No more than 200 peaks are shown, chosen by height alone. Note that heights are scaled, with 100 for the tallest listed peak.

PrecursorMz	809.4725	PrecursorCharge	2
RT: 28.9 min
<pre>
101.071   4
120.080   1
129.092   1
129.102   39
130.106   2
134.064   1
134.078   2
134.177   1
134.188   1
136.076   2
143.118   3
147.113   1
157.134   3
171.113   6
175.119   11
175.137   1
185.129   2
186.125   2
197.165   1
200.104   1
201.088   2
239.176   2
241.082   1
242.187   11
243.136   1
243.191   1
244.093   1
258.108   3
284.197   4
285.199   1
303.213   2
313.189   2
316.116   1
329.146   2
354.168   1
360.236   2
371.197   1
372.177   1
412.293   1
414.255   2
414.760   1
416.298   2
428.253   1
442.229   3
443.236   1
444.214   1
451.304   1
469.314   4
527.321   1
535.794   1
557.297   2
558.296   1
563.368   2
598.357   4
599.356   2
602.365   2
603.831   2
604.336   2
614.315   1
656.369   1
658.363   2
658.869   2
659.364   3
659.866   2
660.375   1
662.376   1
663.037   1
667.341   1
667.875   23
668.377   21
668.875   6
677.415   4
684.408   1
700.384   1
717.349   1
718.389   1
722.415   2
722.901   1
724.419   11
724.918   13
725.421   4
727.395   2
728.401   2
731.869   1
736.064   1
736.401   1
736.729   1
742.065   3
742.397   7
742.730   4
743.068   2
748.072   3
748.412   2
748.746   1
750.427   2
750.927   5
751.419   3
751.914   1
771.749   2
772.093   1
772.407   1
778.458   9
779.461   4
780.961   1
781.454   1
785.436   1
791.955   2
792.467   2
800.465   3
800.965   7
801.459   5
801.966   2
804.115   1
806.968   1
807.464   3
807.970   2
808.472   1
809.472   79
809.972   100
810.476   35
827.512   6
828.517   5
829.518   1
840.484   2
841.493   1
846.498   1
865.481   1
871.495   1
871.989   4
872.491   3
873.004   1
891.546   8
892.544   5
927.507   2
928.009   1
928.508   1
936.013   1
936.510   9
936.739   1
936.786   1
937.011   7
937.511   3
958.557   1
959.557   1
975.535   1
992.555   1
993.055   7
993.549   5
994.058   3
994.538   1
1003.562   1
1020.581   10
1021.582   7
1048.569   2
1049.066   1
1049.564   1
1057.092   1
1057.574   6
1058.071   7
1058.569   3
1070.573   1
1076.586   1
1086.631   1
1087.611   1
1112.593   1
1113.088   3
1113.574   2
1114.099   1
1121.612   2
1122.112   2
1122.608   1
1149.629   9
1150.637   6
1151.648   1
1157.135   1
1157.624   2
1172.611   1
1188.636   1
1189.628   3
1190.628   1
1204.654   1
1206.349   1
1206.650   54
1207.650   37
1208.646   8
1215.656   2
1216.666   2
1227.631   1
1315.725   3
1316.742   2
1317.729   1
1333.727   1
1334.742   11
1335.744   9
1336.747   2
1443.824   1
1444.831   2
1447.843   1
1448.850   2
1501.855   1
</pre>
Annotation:
175.119 y1
303.213 y2
416.298 y3
563.368 y4
677.415 y5
778.458 y6
891.546 y7
1020.581 y8
1149.629 y9
1206.650 y10
603.831 y10²⁺
1334.742 y11
667.875 y11²⁺
724.419 y12²⁺
780.961 y13²⁺
171.113 b2
284.197 b3
412.293 b4
469.314 b5
598.357 b6
727.395 b7
840.484 b8
1315.725 b12
658.363 b12²⁺
1443.824 b13
722.415 b13²⁺
1003.562 y8-NH3
1188.636 y10-H2O
1189.628 y10-NH3
658.869 y11-H2O²⁺
659.364 y11-NH3²⁺
451.304 b5-H2O
143.118 a2
800.465 p-H2O²⁺
800.965 p-NH3²⁺
809.472 p²⁺
186.125 KG internal
242.187 LK internal
243.136 EL internal
316.116 GEE internal
354.168 EEL-H2O internal
372.177 EEL internal
428.253 LKGE internal
120.080 Imm-F
243.191 LK internal isotope
285.199 b3 isotope
599.356 b6 isotope
604.336 y10²⁺ isotope
659.866 y11-NH3²⁺ isotope
668.377 y11²⁺ isotope
668.875 y11²⁺ 2nd isotope
724.918 y12²⁺ isotope
725.421 y12²⁺ 2nd isotope
728.401 b7 isotope
779.461 y6 isotope
809.972 p²⁺ isotope
810.476 p²⁺ 2nd isotope
841.493 b8 isotope
892.544 y7 isotope
1021.582 y8 isotope
1150.637 y9 isotope
1151.648 y9 2nd isotope
1190.628 y10-NH3 isotope
1207.650 y10 isotope
1208.646 y10 2nd isotope
1335.744 y11 isotope
1336.747 y11 2nd isotope
1444.831 b13 isotope
Proposed sequence: GLLKGEELTNFIKR
Probability correct: 0.99
Formula: C73H124N20O21
Error: +3.4 ppm
Explained intensity: 67%
Bonds covered: 13 of 13
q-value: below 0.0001
Species: Cellulophaga lytica
Residues the ladder does not order: none

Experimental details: The study's record names Cellulophaga lytica and Pseudosulfitobacter pseudonitzschiae. Experimental condition: material: cells from agar colonies; medium: RMAR agar (1.2% agar). Proteins were subjected to digestion with trypsin. Run on Orbitrap Exploris 480, fragmented with HCD.